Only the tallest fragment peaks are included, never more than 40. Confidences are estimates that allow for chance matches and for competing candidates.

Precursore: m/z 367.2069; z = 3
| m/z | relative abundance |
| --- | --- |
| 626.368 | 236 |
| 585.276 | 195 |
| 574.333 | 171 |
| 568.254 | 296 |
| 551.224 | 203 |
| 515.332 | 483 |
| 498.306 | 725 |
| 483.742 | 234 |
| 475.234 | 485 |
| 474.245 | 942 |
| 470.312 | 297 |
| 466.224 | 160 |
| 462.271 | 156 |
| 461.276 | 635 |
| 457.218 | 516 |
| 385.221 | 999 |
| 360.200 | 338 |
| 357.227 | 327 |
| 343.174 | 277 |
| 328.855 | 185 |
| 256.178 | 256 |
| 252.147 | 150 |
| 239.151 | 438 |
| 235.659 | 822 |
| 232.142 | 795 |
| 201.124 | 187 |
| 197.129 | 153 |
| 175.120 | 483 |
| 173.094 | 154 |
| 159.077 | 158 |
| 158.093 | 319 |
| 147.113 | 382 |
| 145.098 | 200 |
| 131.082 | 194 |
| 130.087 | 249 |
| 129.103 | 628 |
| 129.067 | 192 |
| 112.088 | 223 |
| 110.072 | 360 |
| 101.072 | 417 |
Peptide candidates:
1. VRELQNQGR (99%)
Mods: none | Chemical formula: C44H78N18O15 | Mass error: +8.6 ppm | Protein: Aminomethyltransferase, mitochondrial (AMT, P48728) | Position in protein: 160-168 | Protein's organism: Homo sapiens | Order not fixed by the main ion series: V1-R2
Fragment matches:
  101.072 Imm-Q
  112.088 Imm-R-NH3
  158.093 y1-NH3
  175.120 y1
  232.142 y2
  239.151 b2-NH3
  256.178 b2
  343.174 y3-NH3
  357.227 a3
  360.200 y3
  385.221 b3
  457.218 y4-NH3
  470.312 a4
  474.245 y4
  498.306 b4
  585.276 y5-NH3
  626.368 b5

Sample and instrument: Sample species: Homo sapiens. Recorded for this sample: method: Q Exactive, LC-MS/MS. Peptides were generated by digestion with trypsin. Precursor fragmentation: HCD.